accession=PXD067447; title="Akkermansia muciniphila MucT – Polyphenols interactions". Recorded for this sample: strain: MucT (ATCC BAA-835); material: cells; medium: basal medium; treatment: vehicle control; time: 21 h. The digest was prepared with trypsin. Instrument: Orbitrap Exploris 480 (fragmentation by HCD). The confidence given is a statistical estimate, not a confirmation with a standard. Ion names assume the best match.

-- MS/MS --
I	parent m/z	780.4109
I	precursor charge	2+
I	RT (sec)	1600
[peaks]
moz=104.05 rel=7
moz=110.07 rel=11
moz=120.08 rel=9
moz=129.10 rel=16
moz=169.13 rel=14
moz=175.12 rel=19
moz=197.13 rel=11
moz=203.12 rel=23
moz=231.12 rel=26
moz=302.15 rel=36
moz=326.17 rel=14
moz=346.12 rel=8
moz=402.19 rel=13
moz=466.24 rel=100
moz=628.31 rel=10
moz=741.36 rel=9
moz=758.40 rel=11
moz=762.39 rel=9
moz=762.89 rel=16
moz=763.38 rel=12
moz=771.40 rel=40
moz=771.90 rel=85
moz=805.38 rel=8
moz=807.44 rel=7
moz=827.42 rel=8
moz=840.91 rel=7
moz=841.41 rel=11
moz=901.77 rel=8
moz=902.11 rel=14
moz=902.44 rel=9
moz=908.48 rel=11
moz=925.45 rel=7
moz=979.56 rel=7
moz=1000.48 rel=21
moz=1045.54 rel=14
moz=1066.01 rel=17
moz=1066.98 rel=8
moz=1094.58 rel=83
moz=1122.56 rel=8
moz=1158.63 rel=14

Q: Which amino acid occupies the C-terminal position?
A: Arginine, i.e. R.

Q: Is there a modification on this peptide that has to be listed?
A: No, none.

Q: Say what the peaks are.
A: 175.12: y1 +R | 466.24: y4 +GFS | 807.44: y7 +LID | 908.48: y8 +T | 1045.54: y9 +H | 1158.63: y10 +L | 402.19: b3 +MNR | 1094.58: b9 | 771.40: parent-H2O^2+ | 771.90: parent-NH3^2+ | 104.05: imm(M) | 110.07: imm(H) | 120.08: imm(F)

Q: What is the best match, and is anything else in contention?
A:
1) MNRLHTLIDGFSR (confidence 0.99)

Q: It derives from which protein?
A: Bifunctional protein HldE (hldE, B2UNE1), residues 1 to 13.